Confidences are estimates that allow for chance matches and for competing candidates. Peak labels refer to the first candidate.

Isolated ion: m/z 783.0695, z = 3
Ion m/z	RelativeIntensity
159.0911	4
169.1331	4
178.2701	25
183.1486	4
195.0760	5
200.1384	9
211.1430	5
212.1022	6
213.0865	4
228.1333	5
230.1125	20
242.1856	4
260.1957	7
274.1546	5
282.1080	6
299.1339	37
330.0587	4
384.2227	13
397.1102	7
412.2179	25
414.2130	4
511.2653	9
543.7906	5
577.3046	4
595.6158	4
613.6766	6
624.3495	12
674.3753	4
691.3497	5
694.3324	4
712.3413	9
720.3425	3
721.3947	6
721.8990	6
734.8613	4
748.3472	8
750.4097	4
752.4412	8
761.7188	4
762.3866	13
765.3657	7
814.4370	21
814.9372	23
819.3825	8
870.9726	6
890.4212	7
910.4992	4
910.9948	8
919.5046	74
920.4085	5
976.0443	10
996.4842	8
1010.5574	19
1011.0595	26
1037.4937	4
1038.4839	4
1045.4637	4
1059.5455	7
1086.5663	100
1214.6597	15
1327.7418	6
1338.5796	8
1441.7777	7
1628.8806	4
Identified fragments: 577.3046 [y5+], 691.3497 [y6+ +N], 762.3866 [y7+ +A], 1086.5663 [y10+ +PNI], 543.7906 [y10++], 1214.6597 [y11+ +K], 1327.7418 [y12+ +L], 1441.7777 [y13+ +N], 721.3947 [y13++], 814.4370 [y14++ +W], 870.9726 [y15++ +I], 919.5046 [y16++ +P], 976.0443 [y17++ +L], 1059.5455 [y18++ +S(+79.97)], 230.1125 [b2+ +TQ], 397.1102 [b3+ +S(+79.97)], 910.4992 [y16-H2O++], 910.9948 [y16-NH3++], 1010.5574 [y18-H3PO4++], 212.1022 [b2-H2O+], 213.0865 [b2-NH3+], 299.1339 [b3-H3PO4+], 412.2179 [b4-H3PO4+], 750.4097 [parent-H3PO4+++], 183.1486 [LP-CO internal], 200.1384 [NL-CO internal], 211.1430 [LP internal], 228.1333 [NL internal], 242.1856 [LK internal], 414.2130 [IWN internal], 511.2653 [PIWN internal], 624.3495 [PIWNL internal], 752.4412 [PIWNLK internal], 159.0911 [imm. W], 721.8990 [y13++ 13C], 814.9372 [y14++ 13C], 1011.0595 [y18-H3PO4++ 13C]
Peptide call: TQS(+79.97)LPIWNLKPNIANTGFPR (99%)
Molecular formula: C104H164N29O31P | Mass error: -0.8 ppm

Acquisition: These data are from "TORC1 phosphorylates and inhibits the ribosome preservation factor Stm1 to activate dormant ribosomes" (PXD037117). Organisms in this study: Saccharomyces cerevisiae and Homo sapiens. Recorded for this sample: extract: phosphopeptides (Fe(III)-IMAC enrichment). What were the spectra measured on? Orbitrap Fusion Lumos.